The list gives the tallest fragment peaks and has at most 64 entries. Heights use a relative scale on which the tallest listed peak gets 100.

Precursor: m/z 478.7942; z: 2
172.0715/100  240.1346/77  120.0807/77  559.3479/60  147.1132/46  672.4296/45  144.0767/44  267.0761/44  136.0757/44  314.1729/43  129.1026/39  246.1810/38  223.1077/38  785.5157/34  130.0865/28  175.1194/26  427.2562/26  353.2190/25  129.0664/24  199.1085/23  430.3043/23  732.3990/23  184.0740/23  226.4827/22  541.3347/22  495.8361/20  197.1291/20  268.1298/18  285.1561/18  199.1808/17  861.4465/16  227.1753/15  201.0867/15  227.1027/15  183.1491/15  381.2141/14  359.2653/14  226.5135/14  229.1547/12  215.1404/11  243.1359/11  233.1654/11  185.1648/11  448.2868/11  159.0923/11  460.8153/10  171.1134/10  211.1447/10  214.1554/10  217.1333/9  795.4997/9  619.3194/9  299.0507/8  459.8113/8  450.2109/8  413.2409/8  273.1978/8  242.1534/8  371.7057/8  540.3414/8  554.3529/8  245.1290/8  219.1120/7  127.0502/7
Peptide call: (carb)-QLLEALVK - highly likely
Mods: carbamylation on the N-terminus | Elemental formula: C43H77N11O13 | Theoretical neutral mass: 955.5702 Da | Precursor error: +3.8 ppm | Share of listed intensity explained: 44% | Backbone bonds with an ion: 7 of 7 | Order not shown by the fragments: none
Fragment matches: 129.1026: y1-H2O | 130.0865: y1-NH3 | 144.0767: a1 | 147.1132: y1 | 172.0715: b1 | 229.1547: y2-NH3 | 246.1810: y2 | 268.1298: b2-NH3 | 285.1561: b2 | 314.1729: int(LEA) | 359.2653: y3 | 381.2141: b3-NH3 | 413.2409: int(EALV) | 427.2562: int(LLEA) | 430.3043: y4 | 541.3347: y5-H2O | 559.3479: y5 | 672.4296: y6 | 785.5157: y7

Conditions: The sample material stems from Sporothrix sp. Protein digestion was performed with trypsin. Instrument and fragmentation method: Orbitrap Exploris 480, HCD.